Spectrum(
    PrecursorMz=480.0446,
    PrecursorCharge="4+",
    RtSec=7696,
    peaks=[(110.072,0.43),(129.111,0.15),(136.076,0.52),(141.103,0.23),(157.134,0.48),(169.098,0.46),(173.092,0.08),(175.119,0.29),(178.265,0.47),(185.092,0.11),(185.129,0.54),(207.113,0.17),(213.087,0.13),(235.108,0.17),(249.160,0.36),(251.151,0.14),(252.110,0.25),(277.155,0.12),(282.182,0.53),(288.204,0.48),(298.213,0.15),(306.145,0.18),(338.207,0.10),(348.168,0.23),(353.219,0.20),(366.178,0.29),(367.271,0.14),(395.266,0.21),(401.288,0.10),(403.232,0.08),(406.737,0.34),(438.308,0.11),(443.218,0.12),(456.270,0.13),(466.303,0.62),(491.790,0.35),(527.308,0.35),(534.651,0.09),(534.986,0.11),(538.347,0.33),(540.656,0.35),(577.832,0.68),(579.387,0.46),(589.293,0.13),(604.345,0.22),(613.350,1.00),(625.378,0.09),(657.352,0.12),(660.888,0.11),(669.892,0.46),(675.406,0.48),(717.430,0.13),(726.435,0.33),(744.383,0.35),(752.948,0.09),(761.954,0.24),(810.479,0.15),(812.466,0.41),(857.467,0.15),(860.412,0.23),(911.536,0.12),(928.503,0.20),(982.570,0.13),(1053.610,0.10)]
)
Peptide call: IAIPALLATAAVHHHLIR [firm, 99%]
PTMs: none
Elemental formula: C89H149N27O20
Monoisotopic mass: 1916.1472 Da
Precursor mass error: +1.1 ppm
Matched intensity: 72%
Cleavages seen: 16 of 17
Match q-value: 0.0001
Source protein: Glutamate synthase [NADPH] large chain (gltB, Q2K4B4)
Location: 669-686
Species: Rhizobium etli
Residues whose order the peaks leave open: I1-A2
Matched peaks:
Imm-H	110.072
int PA-CO	141.103
a2	157.134
int PA	169.098
int AT	173.092
y1	175.119
b2	185.129
int HL	251.151
int AIP	282.182
y2	288.204
b3	298.213
y5++	338.207
int AIPA	353.219
a4	367.271
b4	395.266
y3	401.288
y6++	406.737
a5	438.308
y7++	456.270
b5	466.303
y8++	491.790
y9++	527.308
y4	538.347
y15+++	540.656
y10++	577.832
b6	579.387
y11-H2O++	604.345
y11++	613.350
y12-H2O++	660.888
y12++	669.892
y5	675.406
y13-H2O++	717.430
y13++	726.435
y14-H2O++	752.948
y14++	761.954
y15++	810.479
y6	812.466
y7	911.536
y8	982.570
y9	1053.610

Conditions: The sample was sourced from Rhizobium etli CFN 42. Comparative proteomics of Rhizobium etli CFN42 grown free-living for 6 h in ammonium-succinate minimal medium versus bacteroids isolated from Phaseolus vulgaris nodules at 18 days post-inoculation. Protein profiles were used to identify condition-specific isoenzymes and to infer transcriptional regulatory networks for each state. The digestion used trypsin. Spectra from LTQ, fragmentation method HCD.